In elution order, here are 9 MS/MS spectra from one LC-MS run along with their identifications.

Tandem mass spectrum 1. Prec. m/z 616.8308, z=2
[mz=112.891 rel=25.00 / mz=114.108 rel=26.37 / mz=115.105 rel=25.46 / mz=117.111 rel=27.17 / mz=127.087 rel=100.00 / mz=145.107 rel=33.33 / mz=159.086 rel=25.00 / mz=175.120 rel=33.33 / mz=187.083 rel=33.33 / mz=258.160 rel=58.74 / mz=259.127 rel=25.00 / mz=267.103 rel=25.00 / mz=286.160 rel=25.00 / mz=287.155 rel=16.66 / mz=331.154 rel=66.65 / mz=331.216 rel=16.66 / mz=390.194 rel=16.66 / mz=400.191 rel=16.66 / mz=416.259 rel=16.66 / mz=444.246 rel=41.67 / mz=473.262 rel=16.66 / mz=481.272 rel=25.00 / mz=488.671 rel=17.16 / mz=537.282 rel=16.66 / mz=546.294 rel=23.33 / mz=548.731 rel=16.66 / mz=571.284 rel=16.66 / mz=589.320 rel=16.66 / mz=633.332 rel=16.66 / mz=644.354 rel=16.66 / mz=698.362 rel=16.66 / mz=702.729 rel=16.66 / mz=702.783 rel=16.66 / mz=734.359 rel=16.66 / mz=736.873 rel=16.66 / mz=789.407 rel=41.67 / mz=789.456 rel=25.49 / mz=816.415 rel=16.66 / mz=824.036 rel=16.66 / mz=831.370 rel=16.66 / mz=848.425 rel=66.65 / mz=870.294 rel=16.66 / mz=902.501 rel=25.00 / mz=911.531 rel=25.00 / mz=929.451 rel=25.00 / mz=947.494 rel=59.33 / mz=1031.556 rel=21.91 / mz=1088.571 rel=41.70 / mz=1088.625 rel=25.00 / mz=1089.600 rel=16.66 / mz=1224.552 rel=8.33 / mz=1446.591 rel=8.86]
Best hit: VWVNTSGNVTR, 0.90
Precursor error: +13.1 ppm; Taxon: Corchorus olitorius; Stretches of unproven order: V1-W2, N4-T5, G7-T10
Matched peaks: {"y1": 175.120, "a2": 258.160, "b2": 286.160, "y5": 546.294, "y6": 633.332, "y8": 848.425, "y9": 947.494}

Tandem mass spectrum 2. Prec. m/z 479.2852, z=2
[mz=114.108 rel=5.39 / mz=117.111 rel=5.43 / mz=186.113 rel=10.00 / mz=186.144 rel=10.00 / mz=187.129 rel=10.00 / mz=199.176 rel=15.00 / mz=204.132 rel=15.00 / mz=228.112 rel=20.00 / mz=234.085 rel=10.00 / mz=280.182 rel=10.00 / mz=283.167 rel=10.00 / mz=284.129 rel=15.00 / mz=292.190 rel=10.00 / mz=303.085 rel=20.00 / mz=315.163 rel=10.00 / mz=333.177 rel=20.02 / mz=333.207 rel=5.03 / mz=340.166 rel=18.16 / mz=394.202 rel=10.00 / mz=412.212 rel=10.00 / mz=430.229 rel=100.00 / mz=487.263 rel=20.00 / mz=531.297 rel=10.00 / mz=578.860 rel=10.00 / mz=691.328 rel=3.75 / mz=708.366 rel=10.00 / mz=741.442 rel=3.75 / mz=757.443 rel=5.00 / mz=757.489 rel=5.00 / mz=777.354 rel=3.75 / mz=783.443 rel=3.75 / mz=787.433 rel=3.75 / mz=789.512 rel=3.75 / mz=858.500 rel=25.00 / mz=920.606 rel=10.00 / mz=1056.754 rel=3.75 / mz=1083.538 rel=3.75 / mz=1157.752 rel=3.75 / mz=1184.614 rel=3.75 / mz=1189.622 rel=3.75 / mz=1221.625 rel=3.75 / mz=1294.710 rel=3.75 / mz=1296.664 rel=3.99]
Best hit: VTLITPEGK, 0.99
Precursor error: +1.7 ppm; Taxon: Corchorus olitorius; Stretches of unproven order: L3-T5, G8-K9
Matched peaks: {"y2": 204.132, "y3-H2O": 315.163, "y3": 333.177, "y4-H2O": 412.212, "y4": 430.229, "y7": 757.443, "y8": 858.500}

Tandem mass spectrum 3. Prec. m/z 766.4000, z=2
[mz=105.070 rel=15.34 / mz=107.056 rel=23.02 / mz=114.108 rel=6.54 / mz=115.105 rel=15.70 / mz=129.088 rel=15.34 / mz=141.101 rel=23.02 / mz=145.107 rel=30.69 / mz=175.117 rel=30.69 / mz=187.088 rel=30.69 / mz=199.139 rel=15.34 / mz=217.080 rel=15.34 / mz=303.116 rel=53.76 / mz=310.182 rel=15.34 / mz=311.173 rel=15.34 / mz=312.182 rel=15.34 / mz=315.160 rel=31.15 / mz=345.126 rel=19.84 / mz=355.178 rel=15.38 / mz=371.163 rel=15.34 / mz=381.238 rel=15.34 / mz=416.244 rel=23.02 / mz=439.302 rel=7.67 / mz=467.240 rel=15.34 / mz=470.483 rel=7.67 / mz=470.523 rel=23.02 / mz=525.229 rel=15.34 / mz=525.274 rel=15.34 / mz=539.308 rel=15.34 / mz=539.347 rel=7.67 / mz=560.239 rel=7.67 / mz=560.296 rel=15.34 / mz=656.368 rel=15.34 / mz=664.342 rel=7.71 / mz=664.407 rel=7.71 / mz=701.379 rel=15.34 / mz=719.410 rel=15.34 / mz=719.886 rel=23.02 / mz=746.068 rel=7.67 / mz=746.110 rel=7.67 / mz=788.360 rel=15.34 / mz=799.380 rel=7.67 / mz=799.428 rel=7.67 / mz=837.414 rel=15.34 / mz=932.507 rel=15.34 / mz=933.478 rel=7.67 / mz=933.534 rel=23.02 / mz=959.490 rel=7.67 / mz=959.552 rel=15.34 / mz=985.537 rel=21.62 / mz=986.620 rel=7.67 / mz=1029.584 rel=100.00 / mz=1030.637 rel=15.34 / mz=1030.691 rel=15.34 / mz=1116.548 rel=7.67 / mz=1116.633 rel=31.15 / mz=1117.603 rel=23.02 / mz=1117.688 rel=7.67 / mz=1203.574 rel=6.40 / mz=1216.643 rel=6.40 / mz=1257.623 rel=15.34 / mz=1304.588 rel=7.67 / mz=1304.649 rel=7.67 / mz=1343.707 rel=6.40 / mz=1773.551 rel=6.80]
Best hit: MGNLSPLTGTSGQIR, 0.99
Precursor error: +2.0 ppm; Taxon: Corchorus olitorius; Stretches of unproven order: M1-G2, L7-T10, S11-G12, Q13-I14
Matched peaks: {"y1": 175.117, "b3": 303.116, "y5": 560.296, "y7-NH3": 701.379, "y9": 932.507, "y10": 1029.584, "b12": 1116.548, "y11": 1116.633, "y13": 1343.707}

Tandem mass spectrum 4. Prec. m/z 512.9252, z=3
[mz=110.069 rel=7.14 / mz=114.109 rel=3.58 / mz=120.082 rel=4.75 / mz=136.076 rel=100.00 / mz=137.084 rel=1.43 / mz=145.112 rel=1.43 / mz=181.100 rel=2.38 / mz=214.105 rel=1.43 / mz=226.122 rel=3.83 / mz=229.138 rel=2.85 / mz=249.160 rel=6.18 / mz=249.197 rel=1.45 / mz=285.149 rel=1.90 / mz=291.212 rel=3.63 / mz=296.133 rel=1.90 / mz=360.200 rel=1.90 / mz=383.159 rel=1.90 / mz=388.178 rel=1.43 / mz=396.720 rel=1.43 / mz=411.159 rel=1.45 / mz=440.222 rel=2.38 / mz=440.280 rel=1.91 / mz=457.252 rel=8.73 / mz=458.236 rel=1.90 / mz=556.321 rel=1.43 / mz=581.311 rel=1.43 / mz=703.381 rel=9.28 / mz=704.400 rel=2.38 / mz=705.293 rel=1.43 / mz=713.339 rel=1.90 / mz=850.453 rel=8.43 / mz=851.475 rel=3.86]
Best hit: YIDSAHFFVPQGR, 0.90
Precursor error: +1.1 ppm; Taxon: Corchorus olitorius; Stretches of unproven order: Y1-H6, Q11-R13
Matched peaks: {"imm(H)": 110.069, "imm(F)": 120.082, "imm(Y)": 136.076, "int(PQ)": 226.122, "a2": 249.160, "int(SAH)": 296.133, "y3": 360.200, "int(DSAH)": 411.159, "y4-NH3": 440.222, "y4": 457.252, "y5": 556.321, "y6": 703.381, "y7": 850.453}

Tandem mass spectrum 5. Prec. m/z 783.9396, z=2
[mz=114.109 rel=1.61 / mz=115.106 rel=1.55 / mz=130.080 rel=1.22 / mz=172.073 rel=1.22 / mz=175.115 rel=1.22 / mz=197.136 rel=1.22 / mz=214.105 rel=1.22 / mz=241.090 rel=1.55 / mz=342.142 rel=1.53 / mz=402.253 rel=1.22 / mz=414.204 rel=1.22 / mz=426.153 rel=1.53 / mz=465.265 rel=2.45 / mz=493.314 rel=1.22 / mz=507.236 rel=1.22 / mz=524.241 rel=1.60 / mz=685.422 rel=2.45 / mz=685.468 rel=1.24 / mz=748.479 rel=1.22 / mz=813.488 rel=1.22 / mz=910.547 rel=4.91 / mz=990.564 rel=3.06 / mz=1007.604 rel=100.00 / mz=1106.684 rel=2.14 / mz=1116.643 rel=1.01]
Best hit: TTGNSVPPQGLLGLGR, 0.90
Precursor error: +7.7 ppm; Taxon: Corchorus olitorius; Stretches of unproven order: T1-S5, G10-L12, G13-G15
Matched peaks: {"int(GN)": 172.073, "y1": 175.115, "y4": 402.253, "y7": 685.422, "y8": 813.488, "y9": 910.547, "y10-NH3": 990.564, "y10": 1007.604, "y11": 1106.684}

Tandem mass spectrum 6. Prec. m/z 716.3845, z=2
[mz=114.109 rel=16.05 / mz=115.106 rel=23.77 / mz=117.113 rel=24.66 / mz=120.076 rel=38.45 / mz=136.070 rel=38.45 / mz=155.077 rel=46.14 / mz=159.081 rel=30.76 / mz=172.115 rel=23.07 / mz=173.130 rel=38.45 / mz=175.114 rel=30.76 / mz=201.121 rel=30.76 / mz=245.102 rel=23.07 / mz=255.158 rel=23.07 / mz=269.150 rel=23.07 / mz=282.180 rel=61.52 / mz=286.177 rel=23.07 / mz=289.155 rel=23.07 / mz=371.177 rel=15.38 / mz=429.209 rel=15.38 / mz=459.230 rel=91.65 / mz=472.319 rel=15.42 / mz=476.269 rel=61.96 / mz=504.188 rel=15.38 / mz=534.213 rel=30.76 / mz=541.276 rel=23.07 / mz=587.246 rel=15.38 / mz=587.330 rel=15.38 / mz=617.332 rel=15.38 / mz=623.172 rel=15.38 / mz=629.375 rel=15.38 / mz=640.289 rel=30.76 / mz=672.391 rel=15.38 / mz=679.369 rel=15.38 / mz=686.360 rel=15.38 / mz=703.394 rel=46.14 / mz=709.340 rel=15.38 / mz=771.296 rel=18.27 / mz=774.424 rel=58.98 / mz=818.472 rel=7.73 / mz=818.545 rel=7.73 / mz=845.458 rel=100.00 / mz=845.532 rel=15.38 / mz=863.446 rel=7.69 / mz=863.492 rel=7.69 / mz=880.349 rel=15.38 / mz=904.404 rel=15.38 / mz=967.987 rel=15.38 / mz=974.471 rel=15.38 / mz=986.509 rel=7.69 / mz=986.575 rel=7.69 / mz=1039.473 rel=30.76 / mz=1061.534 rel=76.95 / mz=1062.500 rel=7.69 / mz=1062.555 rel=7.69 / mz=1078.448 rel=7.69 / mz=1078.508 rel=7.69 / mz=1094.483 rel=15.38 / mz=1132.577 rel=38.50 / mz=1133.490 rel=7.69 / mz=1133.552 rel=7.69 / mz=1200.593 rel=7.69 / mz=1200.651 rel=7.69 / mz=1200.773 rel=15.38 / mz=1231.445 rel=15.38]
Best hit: VSLASEAANLPGFR, 0.99
Precursor error: +1.9 ppm; Taxon: Corchorus olitorius; Stretches of unproven order: V1-L3, N9-L10, P11-F13
Matched peaks: {"y1": 175.114, "b3-H2O": 282.180, "y4-NH3": 459.230, "y4": 476.269, "y6-NH3": 686.360, "y6": 703.394, "y7": 774.424, "y8": 845.458, "y9": 974.471, "y10": 1061.534, "y10 iso1": 1062.555, "y11": 1132.577}

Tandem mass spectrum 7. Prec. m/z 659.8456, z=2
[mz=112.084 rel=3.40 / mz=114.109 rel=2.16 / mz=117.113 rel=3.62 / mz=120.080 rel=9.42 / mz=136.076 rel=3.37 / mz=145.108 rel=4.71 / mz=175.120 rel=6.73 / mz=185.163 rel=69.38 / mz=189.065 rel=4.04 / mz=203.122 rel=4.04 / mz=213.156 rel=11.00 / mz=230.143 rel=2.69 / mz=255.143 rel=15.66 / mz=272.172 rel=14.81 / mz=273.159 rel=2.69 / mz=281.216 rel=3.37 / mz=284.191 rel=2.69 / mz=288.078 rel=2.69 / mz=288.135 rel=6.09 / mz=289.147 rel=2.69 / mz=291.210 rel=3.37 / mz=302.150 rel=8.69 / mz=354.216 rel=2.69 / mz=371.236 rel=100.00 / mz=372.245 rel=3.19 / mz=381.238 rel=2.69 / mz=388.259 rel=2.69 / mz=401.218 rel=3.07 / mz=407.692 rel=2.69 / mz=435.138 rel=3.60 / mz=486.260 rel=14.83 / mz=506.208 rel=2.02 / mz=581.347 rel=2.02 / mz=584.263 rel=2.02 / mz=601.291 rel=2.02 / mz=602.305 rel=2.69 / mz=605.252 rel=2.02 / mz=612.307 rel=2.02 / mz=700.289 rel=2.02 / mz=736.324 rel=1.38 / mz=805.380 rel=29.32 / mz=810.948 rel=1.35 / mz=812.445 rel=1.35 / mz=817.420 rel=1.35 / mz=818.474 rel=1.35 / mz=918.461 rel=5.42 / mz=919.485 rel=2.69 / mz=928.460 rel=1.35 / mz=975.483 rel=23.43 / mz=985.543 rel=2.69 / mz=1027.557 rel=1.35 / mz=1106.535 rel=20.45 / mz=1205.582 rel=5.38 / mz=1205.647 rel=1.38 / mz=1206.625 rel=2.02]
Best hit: IVMGLFGDDVPR, 0.99
Precursor error: +1.2 ppm; Taxon: Corchorus olitorius; Stretches of unproven order: F6-G7
Matched peaks: {"imm(R-NH3)": 112.084, "imm(F)": 120.080, "y1": 175.120, "a2": 185.163, "int(MG)": 189.065, "b2": 213.156, "y2-NH3": 255.143, "y2": 272.172, "int(GDD)": 288.078, "int(VMG)": 288.135, "int(MGL)": 302.150, "y3-NH3": 354.216, "y3": 371.236, "y3 iso1": 372.245, "b4": 401.218, "y4": 486.260, "y5-NH3": 584.263, "y5": 601.291, "y7": 805.380, "y8": 918.461, "y9": 975.483, "y10": 1106.535, "y11": 1205.582}

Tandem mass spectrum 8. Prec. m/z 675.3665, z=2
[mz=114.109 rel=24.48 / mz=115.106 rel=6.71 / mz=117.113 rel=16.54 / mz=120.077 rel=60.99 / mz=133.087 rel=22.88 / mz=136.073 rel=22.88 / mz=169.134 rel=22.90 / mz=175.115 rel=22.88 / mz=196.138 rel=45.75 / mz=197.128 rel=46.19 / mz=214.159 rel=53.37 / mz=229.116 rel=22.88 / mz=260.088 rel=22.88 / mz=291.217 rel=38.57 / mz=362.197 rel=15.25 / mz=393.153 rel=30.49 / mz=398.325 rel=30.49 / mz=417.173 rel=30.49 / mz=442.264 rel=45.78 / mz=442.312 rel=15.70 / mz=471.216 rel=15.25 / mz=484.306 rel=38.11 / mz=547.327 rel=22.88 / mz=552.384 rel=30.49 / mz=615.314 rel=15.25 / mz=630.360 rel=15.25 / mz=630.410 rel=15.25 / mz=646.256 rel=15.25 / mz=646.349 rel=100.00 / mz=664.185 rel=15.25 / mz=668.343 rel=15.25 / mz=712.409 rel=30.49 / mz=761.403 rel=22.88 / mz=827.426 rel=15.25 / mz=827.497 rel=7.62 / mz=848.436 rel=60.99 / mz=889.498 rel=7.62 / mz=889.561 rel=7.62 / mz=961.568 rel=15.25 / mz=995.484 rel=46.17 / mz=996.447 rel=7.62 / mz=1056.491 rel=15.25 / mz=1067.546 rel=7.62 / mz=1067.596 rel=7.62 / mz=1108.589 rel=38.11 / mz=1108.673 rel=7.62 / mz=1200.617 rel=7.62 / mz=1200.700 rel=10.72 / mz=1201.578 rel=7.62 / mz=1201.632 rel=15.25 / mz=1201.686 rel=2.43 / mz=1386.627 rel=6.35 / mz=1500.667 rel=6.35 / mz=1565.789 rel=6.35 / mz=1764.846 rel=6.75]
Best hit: QLLFSDGFPVAR, 0.99
Precursor error: +3.3 ppm; Taxon: Corchorus olitorius; Stretches of unproven order: Q1-L2, S5-D6, P9-A11
Matched peaks: {"imm(F)": 120.077, "y1": 175.115, "a2": 214.159, "int(SDG)": 260.088, "int(DGFP)": 417.173, "y4": 442.264, "b4-H2O": 484.306, "y6": 646.349, "b7": 761.403, "y8": 848.436, "y9": 995.484, "y10": 1108.589}

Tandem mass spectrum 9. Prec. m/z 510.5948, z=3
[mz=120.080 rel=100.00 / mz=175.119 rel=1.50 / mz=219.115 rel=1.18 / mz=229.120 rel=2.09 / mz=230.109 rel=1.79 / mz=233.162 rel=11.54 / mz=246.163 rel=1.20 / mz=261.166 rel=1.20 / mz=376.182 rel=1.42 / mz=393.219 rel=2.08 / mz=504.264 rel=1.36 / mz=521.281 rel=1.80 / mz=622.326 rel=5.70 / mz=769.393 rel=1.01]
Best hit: FLDALNSFTQFAR, 0.99
Precursor error: -3.2 ppm; Taxon: Corchorus olitorius; Stretches of unproven order: F1-L2, A4-S7
Matched peaks: {"imm(F)": 120.080, "y1": 175.119, "int(FA)": 219.115, "y2-NH3": 229.120, "int(TQ)": 230.109, "a2": 233.162, "y2": 246.163, "b2": 261.166, "b3": 376.182, "y3": 393.219, "y4-NH3": 504.264, "y4": 521.281, "y5": 622.326, "y6": 769.393}

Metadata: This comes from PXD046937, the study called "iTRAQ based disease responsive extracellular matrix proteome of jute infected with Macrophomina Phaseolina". Taxonomy: Corchorus olitorius. The sample: run type: fraction series; material: seedling extracellular matrix; extract: CaCl2-extracted cell wall proteins; itraq mix: uninfected control (114), Macrophomina phaseolina infected 24 h (115), 48 h (116), 96 h (117); fraction: SCX fraction 8. Cleavage enzyme: trypsin. The instrument used was TripleTOF 6600.